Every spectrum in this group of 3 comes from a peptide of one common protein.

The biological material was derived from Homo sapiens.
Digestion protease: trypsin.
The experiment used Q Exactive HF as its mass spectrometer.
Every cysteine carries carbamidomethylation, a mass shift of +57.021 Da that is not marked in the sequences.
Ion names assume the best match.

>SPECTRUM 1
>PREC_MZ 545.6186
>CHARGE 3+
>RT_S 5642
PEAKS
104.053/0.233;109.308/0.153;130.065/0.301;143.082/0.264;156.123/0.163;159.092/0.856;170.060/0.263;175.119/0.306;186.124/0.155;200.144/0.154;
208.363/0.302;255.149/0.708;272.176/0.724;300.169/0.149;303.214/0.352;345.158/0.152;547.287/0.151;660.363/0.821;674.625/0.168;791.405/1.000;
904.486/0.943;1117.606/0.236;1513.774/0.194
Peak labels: 175.119 (y_1) | 303.214 (y_2) | 547.287 (y_4) | 660.363 (y_5) | 791.405 (y_6) | 904.486 (y_7) | 1117.606 (y_9) | 300.169 (b_2) | 272.176 (a_2) | 345.158 (internal MNV) | 104.053 (M immonium) | 159.092 (W immonium)
Top hit: WLSMNVLMLDEKR (very high)

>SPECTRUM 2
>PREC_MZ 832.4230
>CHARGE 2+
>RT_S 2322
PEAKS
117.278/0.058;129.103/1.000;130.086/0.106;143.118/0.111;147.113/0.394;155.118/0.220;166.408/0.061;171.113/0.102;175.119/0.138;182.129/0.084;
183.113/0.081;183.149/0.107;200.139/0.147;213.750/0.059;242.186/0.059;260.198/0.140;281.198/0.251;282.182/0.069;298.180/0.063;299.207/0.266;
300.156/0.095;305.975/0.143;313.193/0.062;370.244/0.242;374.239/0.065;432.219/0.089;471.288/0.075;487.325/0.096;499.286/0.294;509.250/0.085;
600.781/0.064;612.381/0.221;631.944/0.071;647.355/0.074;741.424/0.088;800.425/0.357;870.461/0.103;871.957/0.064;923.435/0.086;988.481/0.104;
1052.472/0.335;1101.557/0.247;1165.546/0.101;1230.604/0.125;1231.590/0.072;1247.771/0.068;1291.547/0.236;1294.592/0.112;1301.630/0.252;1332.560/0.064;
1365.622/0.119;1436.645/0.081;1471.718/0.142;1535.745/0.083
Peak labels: 147.113 (y_1) | 260.198 (y_2) | 487.325 (y_4) | 647.355 (y_5) | 923.435 (y_7) | 1052.472 (y_8) | 1165.546 (y_9) | 1294.592 (y_10) | 1365.622 (y_11) | 1535.745 (y_13) | 200.139 (b_2) | 299.207 (b_3) | 370.244 (b_4) | 499.286 (b_5) | 612.381 (b_6) | 741.424 (b_7) | 870.461 (b_8) | 509.250 (b_9^2) | 1291.547 (b_11) | 129.103 (y_1-18) | 130.086 (y_1-17) | 242.186 (y_2-18) | 988.481 (y_8-64) | 1101.557 (y_9-64) | 1230.604 (y_10-64) | 182.129 (b_2-18) | 183.113 (b_2-17) | 281.198 (b_3-18) | 282.182 (b_3-17) | 800.425 (precursor-64^2) | 143.118 (internal AV-28) | 171.113 (internal AV) | 300.156 (internal VAE)
Top hit: KAVAEIEEM[Oxidation]CNILK (very high)

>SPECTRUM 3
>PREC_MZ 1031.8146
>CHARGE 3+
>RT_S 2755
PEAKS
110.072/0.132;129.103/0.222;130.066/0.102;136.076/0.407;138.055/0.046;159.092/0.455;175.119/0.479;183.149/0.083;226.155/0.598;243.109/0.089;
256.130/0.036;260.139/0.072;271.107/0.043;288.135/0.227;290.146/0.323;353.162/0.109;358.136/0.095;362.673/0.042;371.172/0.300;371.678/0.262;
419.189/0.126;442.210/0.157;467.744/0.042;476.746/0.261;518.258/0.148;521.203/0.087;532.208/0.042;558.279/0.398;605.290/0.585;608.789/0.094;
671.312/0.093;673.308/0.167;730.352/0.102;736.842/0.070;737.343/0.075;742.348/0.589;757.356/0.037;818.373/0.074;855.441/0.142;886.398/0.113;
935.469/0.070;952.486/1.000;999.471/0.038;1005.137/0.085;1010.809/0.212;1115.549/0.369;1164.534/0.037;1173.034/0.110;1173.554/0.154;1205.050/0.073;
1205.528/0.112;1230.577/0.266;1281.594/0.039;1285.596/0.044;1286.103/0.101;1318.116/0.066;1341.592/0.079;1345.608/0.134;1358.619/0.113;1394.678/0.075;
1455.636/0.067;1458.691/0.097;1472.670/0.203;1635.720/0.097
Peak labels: 175.119 (y_1) | 290.146 (y_2) | 419.189 (y_3) | 518.258 (y_4) | 605.290 (y_5) | 742.348 (y_6) | 371.678 (y_6^2) | 855.441 (y_7) | 952.486 (y_8) | 476.746 (y_8^2) | 1115.549 (y_9) | 558.279 (y_9^2) | 1230.577 (y_10) | 1472.670 (y_12) | 736.842 (y_12^2) | 818.373 (y_13^2) | 288.135 (b_2) | 608.789 (b_11^2) | 1345.608 (b_12) | 673.308 (b_12^2) | 1458.691 (b_13) | 362.673 (y_6-18^2) | 467.744 (y_8-18^2) | 671.312 (y_11-17^2) | 371.172 (b_3-18) | 442.210 (b_4-18) | 260.139 (a_2) | 226.155 (internal PK) | 243.109 (internal NQ) | 358.136 (internal NQD) | 521.203 (internal YNQD) | 532.208 (internal PTM[Oxidation]AD) | 110.072 (H immonium) | 136.076 (Y immonium) | 159.092 (W immonium) | 737.343 (y_12^2 iso1)
Top hit: WTTAPKPTM[Oxidation]ADELYNQDYPIHSVEDR (very high)

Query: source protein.
Glycine amidinotransferase, mitochondrial (GATM, P50440).

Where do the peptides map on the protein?
KAVAEIEEMCNILK (122-135), WTTAPKPTMADELYNQDYPIHSVEDR (210-235), WLSMNVLMLDEKR (357-369).

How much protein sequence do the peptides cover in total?
A total of 53 of 423 residues (13%).